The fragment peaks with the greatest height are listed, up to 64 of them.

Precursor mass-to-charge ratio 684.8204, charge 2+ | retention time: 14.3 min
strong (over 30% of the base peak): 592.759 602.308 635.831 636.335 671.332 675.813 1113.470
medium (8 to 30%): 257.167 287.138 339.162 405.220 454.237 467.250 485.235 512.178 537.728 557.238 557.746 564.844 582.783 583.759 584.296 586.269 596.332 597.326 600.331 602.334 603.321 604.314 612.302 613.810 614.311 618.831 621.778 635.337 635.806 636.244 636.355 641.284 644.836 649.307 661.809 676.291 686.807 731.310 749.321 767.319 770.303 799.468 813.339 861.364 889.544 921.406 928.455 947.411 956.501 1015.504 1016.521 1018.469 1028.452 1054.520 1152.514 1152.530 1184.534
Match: ALASEKS(+79.97)PTADAK
Conf.: more likely than not, 70%
Precursor neutral mass: 1367.626 Da
Peak assignments:
- 557.238: y10++
- 583.759: y11-H2O++
- 584.296: y6-H2O
- 592.759: y11++
- 600.331: b6
- 602.308: y6
- 635.831: prec-H3PO4++
- 636.335: prec-H3PO4++ M+1
- 649.307: y12++
- 671.332: y7-H3PO4
- 675.813: prec-H2O++
- 749.321: b7-H2O
- 767.319: b7
- 928.455: y9-H3PO4
- 947.411: b9-H2O
- 1015.504: y10-H3PO4
- 1018.469: b10-H2O
- 1113.470: y10

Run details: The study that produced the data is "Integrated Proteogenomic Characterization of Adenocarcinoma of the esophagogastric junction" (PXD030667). The origin of the sample is Homo sapiens. Proteogenomic study of adenocarcinoma of the esophagogastric junction (AEG), profiling the proteome and phosphoproteome of tumor tissues and paired normal adjacent tissues from 103 untreated patients. Tumor versus normal differences and proteomic subtypes of tumors were examined. Tissue ground in liquid nitrogen, Triton X-100 lysis, TCA precipitation, trypsin digestion; IMAC phosphopeptide enrichment for phosphoproteome; nanoElute nanoLC on 25 cm C18 column, timsTOF Pro in PASEF mode. Proteins were cut into peptides with trypsin.